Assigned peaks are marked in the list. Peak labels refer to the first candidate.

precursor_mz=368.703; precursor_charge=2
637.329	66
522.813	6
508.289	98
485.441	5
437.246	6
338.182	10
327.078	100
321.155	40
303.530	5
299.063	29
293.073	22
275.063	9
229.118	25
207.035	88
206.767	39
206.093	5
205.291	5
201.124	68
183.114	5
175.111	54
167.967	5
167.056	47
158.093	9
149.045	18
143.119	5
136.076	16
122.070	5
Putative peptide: no peptide assigned
Precursor neutral mass: 735.391 Da

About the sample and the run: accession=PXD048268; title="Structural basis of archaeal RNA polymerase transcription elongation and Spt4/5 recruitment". Sample organism: Pyrococcus furiosus. Digested with trypsin. Mass spectrometer used: Q Exactive HF.